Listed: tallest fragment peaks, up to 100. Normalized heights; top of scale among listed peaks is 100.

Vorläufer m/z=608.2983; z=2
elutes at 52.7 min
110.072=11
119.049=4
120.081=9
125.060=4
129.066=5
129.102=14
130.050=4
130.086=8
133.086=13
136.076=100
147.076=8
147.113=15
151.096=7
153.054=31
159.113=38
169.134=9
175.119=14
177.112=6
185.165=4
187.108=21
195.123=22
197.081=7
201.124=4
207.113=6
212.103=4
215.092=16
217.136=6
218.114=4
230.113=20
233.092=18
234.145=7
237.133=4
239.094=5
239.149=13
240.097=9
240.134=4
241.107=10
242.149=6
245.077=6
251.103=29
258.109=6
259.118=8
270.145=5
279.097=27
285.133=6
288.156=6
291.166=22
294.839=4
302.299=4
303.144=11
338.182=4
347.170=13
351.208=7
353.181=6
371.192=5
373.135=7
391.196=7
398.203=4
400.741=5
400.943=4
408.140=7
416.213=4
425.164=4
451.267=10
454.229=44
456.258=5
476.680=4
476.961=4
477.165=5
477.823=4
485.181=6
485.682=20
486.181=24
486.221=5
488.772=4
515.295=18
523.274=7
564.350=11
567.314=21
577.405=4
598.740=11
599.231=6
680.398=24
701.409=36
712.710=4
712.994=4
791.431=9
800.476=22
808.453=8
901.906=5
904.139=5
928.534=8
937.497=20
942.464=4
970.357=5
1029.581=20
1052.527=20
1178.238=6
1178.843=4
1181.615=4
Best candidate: YDEQLIYGSK (confident)
Mass error: +0.1 ppm; Share of listed intensity explained: 35%; Bond coverage: 9 of 9; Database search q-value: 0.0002; Protein: Glutamate decarboxylase (A0A0F7SPA8); Protein's organism: Phaffia rhodozyma; Observed mass: 1214.582 Da
Matched peaks: Imm-Y = 136.08, y(4) = 454.23, a(2) = 251.10, b(2) = 279.10, y(6) = 680.40, y(3) = 291.17, y(5) = 567.31, y(9) = 1052.53, y(8) = 937.50, y(1) = 147.11, y(1)-H2O = 129.10, y(7)-NH3 = 791.43, y(7) = 808.45, y(1)-NH3 = 130.09, internal-DEQ = 373.14, y(2) = 234.15, b(3) = 408.14, internal-EQL-H2O = 353.18, internal-DEQL = 486.22, internal-EQL = 371.19

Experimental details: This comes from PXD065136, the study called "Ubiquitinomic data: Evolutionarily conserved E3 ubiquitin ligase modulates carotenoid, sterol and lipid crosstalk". The sample is from Phaffia rhodozyma. Experimental condition: strain: CBS 6938; material: cells; time: 12 h culture; extract: K-ε-GG ubiquitin remnant peptide enrichment. The digestion used trypsin. Run on Q Exactive HF-X, fragmented with HCD.